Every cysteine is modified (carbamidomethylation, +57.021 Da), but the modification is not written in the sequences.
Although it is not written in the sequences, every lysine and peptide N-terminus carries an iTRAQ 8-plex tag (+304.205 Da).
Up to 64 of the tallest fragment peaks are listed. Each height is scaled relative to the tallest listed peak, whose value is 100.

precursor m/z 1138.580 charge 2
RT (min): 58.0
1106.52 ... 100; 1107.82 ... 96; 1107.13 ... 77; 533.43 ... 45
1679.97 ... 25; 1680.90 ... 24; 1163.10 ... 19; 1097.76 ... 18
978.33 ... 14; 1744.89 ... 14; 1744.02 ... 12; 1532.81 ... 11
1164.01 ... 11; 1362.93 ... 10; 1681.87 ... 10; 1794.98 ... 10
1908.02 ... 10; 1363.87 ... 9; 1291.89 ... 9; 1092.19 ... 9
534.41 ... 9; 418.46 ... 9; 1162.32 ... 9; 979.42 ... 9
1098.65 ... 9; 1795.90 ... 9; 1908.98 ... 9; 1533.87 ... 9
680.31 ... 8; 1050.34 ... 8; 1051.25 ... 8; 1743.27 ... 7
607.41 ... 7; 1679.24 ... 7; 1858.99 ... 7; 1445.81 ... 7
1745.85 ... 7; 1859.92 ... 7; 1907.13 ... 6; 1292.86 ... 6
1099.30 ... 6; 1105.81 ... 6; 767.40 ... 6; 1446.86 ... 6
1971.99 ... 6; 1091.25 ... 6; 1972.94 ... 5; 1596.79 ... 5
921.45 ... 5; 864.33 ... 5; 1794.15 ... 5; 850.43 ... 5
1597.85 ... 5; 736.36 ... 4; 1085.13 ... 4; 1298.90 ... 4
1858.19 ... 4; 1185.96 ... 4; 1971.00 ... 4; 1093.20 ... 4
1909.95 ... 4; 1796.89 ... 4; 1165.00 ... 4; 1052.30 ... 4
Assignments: y5 at 607.41, y6 +E at 736.36, y11 at 1291.89, y12 +A at 1362.93, y14 +SM[Oxidation] at 1596.79, y15 +F at 1744.02, y16 +D at 1858.99, b1 +L at 418.46, b2 +D at 533.43, b3 +F at 680.31, b4 +S at 767.40, b8 at 1185.96, b9 +L at 1298.90, b2 M+1 at 534.41, y11 M+1 at 1292.86, y12 M+1 at 1363.87, y14 M+1 at 1597.85, y15 M+1 at 1744.89, y16 M+1 at 1859.92
Possible identities:
1. LDFSM[Oxidation]AEALNQEFLATR | 99%
Modified residues: oxidation on M5 | Explained intensity: 23% | Precursor neutral mass: 2275.145 Da | Residues the ladder does not order: E7-A8, N10-Q11, F13-R17

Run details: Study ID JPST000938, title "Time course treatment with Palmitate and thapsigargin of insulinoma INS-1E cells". Species: Rattus rattus. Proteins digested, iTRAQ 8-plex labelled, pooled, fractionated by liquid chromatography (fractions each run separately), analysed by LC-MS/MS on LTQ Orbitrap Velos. Sample details: material: INS-1E insulinoma cells; strain: INS-1E. Enzyme: trypsin. Tandem mass spectra were obtained on LTQ Orbitrap Velos by means of CID fragmentation. Low-resolution MS/MS; allow 0.5 m/z on fragment masses.